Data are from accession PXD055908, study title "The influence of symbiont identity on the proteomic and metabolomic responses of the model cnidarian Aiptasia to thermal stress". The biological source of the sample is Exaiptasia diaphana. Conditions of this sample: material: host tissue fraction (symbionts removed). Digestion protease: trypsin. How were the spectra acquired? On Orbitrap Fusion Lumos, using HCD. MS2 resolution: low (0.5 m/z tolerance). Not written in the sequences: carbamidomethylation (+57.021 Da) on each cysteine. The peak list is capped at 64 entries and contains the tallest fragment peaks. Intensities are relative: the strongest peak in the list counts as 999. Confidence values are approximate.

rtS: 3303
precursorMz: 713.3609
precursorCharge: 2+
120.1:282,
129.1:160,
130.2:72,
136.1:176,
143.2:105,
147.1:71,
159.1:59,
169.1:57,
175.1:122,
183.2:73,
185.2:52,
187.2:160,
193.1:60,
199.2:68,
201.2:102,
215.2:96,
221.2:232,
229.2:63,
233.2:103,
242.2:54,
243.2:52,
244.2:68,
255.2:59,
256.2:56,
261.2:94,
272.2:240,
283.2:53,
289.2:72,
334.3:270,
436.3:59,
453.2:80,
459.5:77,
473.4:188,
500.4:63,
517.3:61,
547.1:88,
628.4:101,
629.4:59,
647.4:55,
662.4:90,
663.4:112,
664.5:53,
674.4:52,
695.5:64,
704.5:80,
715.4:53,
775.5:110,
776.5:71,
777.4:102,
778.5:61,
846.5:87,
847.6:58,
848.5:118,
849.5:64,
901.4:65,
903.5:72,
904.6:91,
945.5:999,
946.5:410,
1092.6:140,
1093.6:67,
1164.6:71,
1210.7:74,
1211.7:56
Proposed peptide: YGLFPANYVEPR
Match confidence: 0.99
Share of listed intensity explained: 54% | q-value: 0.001
Explained peaks: 175.1: y1+, 272.2: y2+, 500.4: y4+, 663.4: y5+, 777.4: y6+, 848.5: y7+, 945.5: y8+, 473.4: y8++, 1092.6: y9+, 547.1: y9++, 221.2: b2+, 334.3: b3+, 255.2: y2-NH3+, 193.1: a2+, 453.2: a4+, 704.5: prec-H2O++, 120.1: F immonium, 664.5: y5+ isotope, 778.5: y6+ isotope, 849.5: y7+ isotope, 946.5: y8+ isotope, 1093.6: y9+ isotope